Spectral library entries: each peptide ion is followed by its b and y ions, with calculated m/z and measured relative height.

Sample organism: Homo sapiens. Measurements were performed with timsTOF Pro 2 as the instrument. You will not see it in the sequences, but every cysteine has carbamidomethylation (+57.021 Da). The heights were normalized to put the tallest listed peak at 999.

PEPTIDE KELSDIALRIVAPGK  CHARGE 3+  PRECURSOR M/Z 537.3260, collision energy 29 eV
301.187 Th / 692 <y3>
371.229 Th / 344 <b3>
372.224 Th / 620 <y4>
458.261 Th / 213 <b4>
471.293 Th / 238 <y5>
513.801 Th / 81 <b9 2+>
519.345 Th / 366 <y10 2+>
570.343 Th / 285 <b10 2+>
573.288 Th / 244 <b5>
576.859 Th / 432 <y11 2+>
584.377 Th / 232 <y6>
619.877 Th / 542 <b11 2+>
620.375 Th / 999 <y12 2+>
655.396 Th / 448 <b12 2+>
676.917 Th / 323 <y13 2+>
686.372 Th / 103 <b6>
703.922 Th / 432 <b13 2+>
732.433 Th / 344 <b14 2+>
740.478 Th / 213 <y7>
741.438 Th / 520 <y14 2+>
757.409 Th / 38 <b7>
853.562 Th / 279 <y8>
870.493 Th / 28 <b8>
924.599 Th / 128 <y9>
1026.594 Th / 197 <b9>
1037.683 Th / 141 <y10>
1152.710 Th / 69 <y11>
1238.747 Th / 141 <b11>
1239.742 Th / 210 <y12>
1352.826 Th / 38 <y13>

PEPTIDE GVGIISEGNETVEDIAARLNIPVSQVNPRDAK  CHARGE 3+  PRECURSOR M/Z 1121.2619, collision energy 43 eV
440.287 Th / 742 <b5>
527.319 Th / 673 <b6>
1014.533 Th / 999 <y9>
1039.079 Th / 890 <y19 2+>
1103.601 Th / 564 <y20 2+>
1203.659 Th / 663 <y22 2+>
1210.654 Th / 495 <y11>
1268.180 Th / 761 <y23 2+>
1323.738 Th / 772 <y12>
1418.233 Th / 356 <y26 2+>
1461.749 Th / 633 <y27 2+>
1572.818 Th / 682 <b30 2+>

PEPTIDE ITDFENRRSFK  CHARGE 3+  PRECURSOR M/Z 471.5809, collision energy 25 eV
215.139 Th / 155 <b2>
381.213 Th / 98 <y3>
404.233 Th / 125 <y6 2+>
542.288 Th / 271 <y8 2+>
560.281 Th / 145 <b9 2+>
599.802 Th / 348 <y9 2+>
650.326 Th / 999 <y10 2+>
693.415 Th / 64 <y5>

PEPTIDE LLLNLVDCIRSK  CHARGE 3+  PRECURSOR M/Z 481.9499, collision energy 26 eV
332.184 Th / 182 <y5 2+>
390.246 Th / 327 <y3>
439.232 Th / 570 <y7 2+>
454.302 Th / 406 <b4>
495.774 Th / 565 <y8 2+>
552.795 Th / 723 <y9 2+>
609.337 Th / 999 <y10 2+>
663.361 Th / 500 <y5>
665.879 Th / 910 <y11 2+>
778.388 Th / 509 <y6>
877.456 Th / 462 <y7>
990.540 Th / 280 <y8>
1104.583 Th / 271 <y9>

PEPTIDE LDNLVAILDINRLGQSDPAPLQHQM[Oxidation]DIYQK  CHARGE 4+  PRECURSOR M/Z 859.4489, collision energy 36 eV
343.161 Th / 999 <b3>
438.235 Th / 542 <y3>
456.245 Th / 391 <b4>
539.753 Th / 407 <y8 2+>
551.319 Th / 713 <y4>
555.314 Th / 432 <b5>
626.351 Th / 221 <b6>
675.891 Th / 633 <b12 2+>
708.851 Th / 662 <y11 2+>
739.435 Th / 427 <b7>
760.943 Th / 487 <b14 2+>
792.896 Th / 718 <y13 2+>
813.381 Th / 196 <y6>
850.409 Th / 457 <y14 2+>
852.519 Th / 311 <b8>
893.925 Th / 412 <y15 2+>
926.002 Th / 557 <b17 2+>
967.546 Th / 311 <b9>
986.465 Th / 397 <y17 2+>
1078.499 Th / 226 <y8>
1179.145 Th / 256 <b22 2+>
1234.621 Th / 346 <y21 2+>
1416.694 Th / 276 <y11>
1463.858 Th / 236 <b13>

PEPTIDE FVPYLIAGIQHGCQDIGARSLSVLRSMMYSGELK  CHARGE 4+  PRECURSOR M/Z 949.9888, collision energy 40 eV
620.344 Th / 465 <b5>
733.428 Th / 344 <b6>
928.990 Th / 999 <y16 2+>
958.437 Th / 318 <y8>
974.571 Th / 445 <b9>
1045.469 Th / 922 <y9>
1412.189 Th / 274 <y25 2+>
1456.741 Th / 121 <b13>
1699.826 Th / 159 <b15>